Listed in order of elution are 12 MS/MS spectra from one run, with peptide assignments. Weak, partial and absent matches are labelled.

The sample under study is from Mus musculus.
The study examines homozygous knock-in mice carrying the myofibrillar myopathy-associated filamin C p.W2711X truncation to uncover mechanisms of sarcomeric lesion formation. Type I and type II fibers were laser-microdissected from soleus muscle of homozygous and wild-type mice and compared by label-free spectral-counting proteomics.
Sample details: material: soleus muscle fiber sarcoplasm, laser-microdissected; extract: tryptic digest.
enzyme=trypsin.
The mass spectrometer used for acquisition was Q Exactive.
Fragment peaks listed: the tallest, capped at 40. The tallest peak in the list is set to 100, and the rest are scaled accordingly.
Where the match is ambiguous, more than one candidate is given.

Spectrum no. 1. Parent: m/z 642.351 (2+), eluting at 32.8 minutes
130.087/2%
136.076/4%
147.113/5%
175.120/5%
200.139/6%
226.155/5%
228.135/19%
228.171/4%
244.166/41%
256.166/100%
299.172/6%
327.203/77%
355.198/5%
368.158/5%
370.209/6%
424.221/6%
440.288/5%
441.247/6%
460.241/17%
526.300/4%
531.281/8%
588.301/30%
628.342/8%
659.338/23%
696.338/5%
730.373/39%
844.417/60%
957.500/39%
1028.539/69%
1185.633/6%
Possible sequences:
1) VK(+27.99)AINAAGASEPK | medium
2) (+27.99)-VKAINAAGASEPK | very low
Interpreted peaks, assuming the first: 256.166 = b2; 327.203 = b3; 1028.539 = y11; 844.417 = y9; 244.166 = y2; 957.500 = y10; 730.373 = y8; 588.301 = y6; 659.338 = y7; 228.135 = int K(+27.99)A; 460.241 = y4; 531.281 = y5; 200.139 = int K(+27.99)A-CO; 299.172 = int AIN; 370.209 = int AINA; 355.198 = y3-H2O; 440.288 = b4; 226.155 = y2-H2O; 147.113 = y1; 228.171 = a2; 130.087 = y1-NH3

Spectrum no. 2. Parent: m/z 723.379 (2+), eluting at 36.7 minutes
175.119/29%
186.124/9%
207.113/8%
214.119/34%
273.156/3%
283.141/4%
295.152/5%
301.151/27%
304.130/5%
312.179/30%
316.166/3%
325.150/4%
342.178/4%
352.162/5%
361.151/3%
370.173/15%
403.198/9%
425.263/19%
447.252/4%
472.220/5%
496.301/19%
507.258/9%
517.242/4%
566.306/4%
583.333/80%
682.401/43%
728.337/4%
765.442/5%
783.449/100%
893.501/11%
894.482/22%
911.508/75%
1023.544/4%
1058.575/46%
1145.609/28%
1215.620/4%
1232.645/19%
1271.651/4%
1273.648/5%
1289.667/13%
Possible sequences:
1) K(+27.99)GSSFQTVSALHR | medium
2) (+27.99)-KGSSFQTVSALHR | very low
Interpreted peaks, assuming the first: 783.449 = y7; 583.333 = y5; 911.508 = y8; 1058.575 = y9; 682.401 = y6; 214.119 = b2; 312.179 = y2; 175.119 = y1; 1145.609 = y10; 301.151 = b3; 894.482 = y8-NH3; 425.263 = y3; 496.301 = y4; 1232.645 = y11; 370.173 = b4-H2O; 1289.667 = y12; 893.501 = y8-H2O; 186.124 = a2; 765.442 = y7-H2O; 295.152 = y2-NH3; 1215.620 = y11-NH3; 447.252 = y8-H2O²⁺; 283.141 = b3-H2O; 566.306 = y5-NH3; 1271.651 = b12; 517.242 = b5-H2O; 273.156 = a3

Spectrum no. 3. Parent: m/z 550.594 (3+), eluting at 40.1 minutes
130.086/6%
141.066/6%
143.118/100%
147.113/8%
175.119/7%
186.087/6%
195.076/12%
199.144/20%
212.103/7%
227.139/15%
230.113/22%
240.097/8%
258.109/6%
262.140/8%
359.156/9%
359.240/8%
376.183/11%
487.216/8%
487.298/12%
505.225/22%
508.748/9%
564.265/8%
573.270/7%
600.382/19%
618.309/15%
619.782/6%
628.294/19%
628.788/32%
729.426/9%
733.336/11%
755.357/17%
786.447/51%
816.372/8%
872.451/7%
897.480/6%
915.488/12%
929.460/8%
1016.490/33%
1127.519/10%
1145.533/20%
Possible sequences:
1) MSP(+15.99)QLKSLDEEGD(+57.02)K | very low
2) M(+15.99)SPQLKSLDEEGD(+57.02)K | very low
Interpreted peaks, assuming the first: 505.225 = y4; 376.183 = y3; 359.156 = y3-NH3; 487.216 = y4-H2O; 147.113 = y1; 573.270 = b5; 130.086 = y1-NH3

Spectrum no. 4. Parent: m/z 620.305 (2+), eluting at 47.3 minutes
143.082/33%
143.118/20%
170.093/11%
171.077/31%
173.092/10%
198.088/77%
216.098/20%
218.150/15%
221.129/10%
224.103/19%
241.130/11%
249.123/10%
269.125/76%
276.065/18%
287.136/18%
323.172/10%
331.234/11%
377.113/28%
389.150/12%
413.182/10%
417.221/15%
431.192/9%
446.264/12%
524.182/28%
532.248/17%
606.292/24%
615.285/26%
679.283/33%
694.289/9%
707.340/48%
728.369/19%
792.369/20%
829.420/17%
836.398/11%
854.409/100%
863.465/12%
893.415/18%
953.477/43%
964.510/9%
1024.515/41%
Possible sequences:
1) (+57.02)-GTAVFTC(+57.02)DIAK | medium
Interpreted peaks: 854.409 = y7; 198.088 = b2-H2O; 269.125 = b3-H2O; 707.340 = y6; 953.477 = y8; 1024.515 = y9; 524.182 = int FTC(+57.02)D; 377.113 = int TC(+57.02)D; 606.292 = y5; 216.098 = b2; 287.136 = b3; 276.065 = int C(+57.02)D; 218.150 = y2; 446.264 = y4; 389.150 = int C(+57.02)DI; 836.398 = y7-H2O; 331.234 = y3; 173.092 = int TA; 249.123 = int FT; 221.129 = int FT-CO

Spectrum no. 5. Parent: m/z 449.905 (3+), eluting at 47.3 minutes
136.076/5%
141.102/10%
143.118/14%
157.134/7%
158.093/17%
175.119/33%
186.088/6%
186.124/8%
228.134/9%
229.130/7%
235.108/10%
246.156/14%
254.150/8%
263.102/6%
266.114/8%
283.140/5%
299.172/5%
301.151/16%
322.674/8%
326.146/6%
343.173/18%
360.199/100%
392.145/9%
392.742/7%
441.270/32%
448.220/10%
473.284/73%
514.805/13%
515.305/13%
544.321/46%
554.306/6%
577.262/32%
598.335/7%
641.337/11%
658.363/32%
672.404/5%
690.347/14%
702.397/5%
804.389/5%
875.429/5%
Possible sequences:
1) (+57.02)-KDFELNALNAR | fairly high
2) K(+57.02)DFELNALNAR | very low
Theoretical neutral mass: 1346.6943 Da
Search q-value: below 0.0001
Interpreted peaks, assuming the first: 360.199 = y3; 473.284 = y4; 544.321 = y5; 175.119 = y1; 577.262 = b4; 658.363 = y6; 343.173 = y3-NH3; 158.093 = y1-NH3; 301.151 = b2; 246.156 = y2; 690.347 = b5; 641.337 = y6-NH3; 448.220 = b3; 235.108 = int DF-CO; 228.134 = int LN; 392.145 = int DFE; 186.124 = b1; 229.130 = y2-NH3; 186.088 = int NA; 263.102 = int DF; 283.140 = b2-H2O; 804.389 = b6; 299.172 = int LNA; 875.429 = b7

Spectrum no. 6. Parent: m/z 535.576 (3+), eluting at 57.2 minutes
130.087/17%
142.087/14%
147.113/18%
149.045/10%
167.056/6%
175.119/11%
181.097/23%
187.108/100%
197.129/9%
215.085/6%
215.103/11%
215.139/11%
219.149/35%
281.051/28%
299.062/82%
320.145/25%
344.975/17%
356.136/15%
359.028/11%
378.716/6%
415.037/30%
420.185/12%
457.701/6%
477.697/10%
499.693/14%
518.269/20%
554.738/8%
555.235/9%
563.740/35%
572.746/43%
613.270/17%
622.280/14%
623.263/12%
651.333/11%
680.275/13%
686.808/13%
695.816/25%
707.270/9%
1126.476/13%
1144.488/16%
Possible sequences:
1) DVFVPDDKEEFVK and a calcium ion in place of two protons (+37.947 Da), position not fixed by the fragments | fairly high
Interpreted peaks: 187.108 = a2; 572.746 = y9²⁺; 563.740 = y9-H2O²⁺; 695.816 = y11²⁺; 147.113 = y1; 130.087 = y1-NH3; 613.270 = y10-H2O²⁺; 1144.488 = y9; 622.280 = y10²⁺; 1126.476 = y9-H2O; 686.808 = y11-H2O²⁺; 680.275 = b11²⁺; 215.103 = b2; 651.333 = y5; 477.697 = b8²⁺; 197.129 = y3²⁺; 457.701 = y7-H2O²⁺

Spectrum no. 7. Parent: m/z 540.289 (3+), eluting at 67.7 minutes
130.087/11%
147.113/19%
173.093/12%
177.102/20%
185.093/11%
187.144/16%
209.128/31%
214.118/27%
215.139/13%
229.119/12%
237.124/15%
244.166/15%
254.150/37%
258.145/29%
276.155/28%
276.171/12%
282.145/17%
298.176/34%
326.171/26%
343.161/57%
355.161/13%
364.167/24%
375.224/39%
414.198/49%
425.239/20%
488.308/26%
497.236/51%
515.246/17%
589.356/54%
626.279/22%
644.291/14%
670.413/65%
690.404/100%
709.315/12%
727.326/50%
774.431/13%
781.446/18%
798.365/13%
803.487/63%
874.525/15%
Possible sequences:
1) (+57.02)-VGEATETALTTLVEK | medium
Interpreted peaks: 690.404 = y6; 803.487 = y7; 343.161 = b3; 589.356 = y5; 497.236 = b5-H2O; 727.326 = b7-H2O; 414.198 = b4; 375.224 = y3; 258.145 = y2-H2O; 276.155 = y2; 214.118 = b2; 488.308 = y4; 626.279 = b6-H2O; 147.113 = y1; 515.246 = b5; 187.144 = int LT-CO; 874.525 = y8; 644.291 = b6; 798.365 = b8-H2O; 215.139 = int LT; 229.119 = int VE; 173.093 = int AT; 130.087 = y1-NH3

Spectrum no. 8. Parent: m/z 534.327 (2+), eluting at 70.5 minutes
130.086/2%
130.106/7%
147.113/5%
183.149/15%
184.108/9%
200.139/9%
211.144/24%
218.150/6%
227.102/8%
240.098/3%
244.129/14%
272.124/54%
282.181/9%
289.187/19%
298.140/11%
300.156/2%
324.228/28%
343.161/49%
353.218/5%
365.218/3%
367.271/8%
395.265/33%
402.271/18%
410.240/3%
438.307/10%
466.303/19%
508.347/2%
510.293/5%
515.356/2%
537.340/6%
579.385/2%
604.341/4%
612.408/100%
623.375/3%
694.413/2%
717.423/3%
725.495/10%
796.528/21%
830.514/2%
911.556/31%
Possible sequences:
1) (+57.02)-VDAIPLLAAK | fairly high
Theoretical neutral mass: 1066.6386 Da
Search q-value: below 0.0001
Interpreted peaks: 612.408 = y6; 272.124 = b2; 343.161 = b3; 395.265 = int AIPL; 911.556 = y9; 324.228 = int IPL; 211.144 = int IP; 796.528 = y8; 466.303 = int PLLAA; 289.187 = y3; 402.271 = y4; 183.149 = int IP-CO; 244.129 = a2; 725.495 = y7; 282.181 = int AIP; 200.139 = y2-H2O; 218.150 = y2; 147.113 = y1; 130.086 = y1-NH3; 515.356 = y5; 300.156 = int DAI

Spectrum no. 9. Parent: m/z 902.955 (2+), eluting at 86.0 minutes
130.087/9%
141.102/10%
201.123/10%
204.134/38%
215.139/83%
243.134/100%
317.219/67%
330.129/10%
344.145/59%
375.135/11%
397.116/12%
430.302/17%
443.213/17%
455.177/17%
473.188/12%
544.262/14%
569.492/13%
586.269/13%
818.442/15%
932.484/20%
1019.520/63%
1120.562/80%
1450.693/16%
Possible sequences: no peptide assigned

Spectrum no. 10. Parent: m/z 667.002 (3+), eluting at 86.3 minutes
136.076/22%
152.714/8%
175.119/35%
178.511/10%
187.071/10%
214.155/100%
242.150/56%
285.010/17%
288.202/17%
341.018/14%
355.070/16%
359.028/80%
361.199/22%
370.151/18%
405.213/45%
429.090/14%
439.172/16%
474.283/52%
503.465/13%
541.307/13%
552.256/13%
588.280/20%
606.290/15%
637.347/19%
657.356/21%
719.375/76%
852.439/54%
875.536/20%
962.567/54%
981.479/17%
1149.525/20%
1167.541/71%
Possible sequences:
1) (+57.02)-ALYSNILGEENTYLWR | medium
Interpreted peaks: 214.155 = a2; 719.375 = b6; 1167.541 = y9; 242.150 = b2; 852.439 = y6; 474.283 = y3; 405.213 = b3; 175.119 = y1; 136.076 = imm Y; 361.199 = y2; 588.280 = b5-H2O; 1149.525 = y9-H2O; 637.347 = y4; 981.479 = y7; 606.290 = b5; 187.071 = int GE

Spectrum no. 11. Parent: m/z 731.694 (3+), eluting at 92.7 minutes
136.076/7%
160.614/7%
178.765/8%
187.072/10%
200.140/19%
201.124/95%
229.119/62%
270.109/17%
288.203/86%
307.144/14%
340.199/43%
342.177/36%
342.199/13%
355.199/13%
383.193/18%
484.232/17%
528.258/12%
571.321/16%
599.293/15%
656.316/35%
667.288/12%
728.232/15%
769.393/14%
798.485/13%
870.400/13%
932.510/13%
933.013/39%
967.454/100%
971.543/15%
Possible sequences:
1) (+57.02)-AVNWAGIGELSAPSSLFEC(+57.02)K | low
Interpreted peaks: 967.454 = y8; 342.177 = b3; 656.316 = b6; 200.140 = a2; 484.232 = y8²⁺; 599.293 = b5; 769.393 = b7; 307.144 = y2; 870.400 = y7; 528.258 = b4

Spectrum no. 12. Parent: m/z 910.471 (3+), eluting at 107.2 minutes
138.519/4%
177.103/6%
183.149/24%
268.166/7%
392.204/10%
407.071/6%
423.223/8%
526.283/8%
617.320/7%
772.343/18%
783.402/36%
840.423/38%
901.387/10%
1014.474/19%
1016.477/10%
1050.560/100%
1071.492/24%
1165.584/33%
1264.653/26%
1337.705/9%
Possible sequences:
1) (+57.02)-FGC(+57.02)GPPVEIGPILAVDPLGPPTSPER | very low
Interpreted peaks: 1050.560 = y10; 840.423 = y8; 783.402 = y7; 1165.584 = y11; 1264.653 = y12; 1071.492 = b10; 1014.474 = b9; 772.343 = b7; 392.204 = y7²⁺; 901.387 = b8; 423.223 = int PPVE; 268.166 = int IGP; 177.103 = a1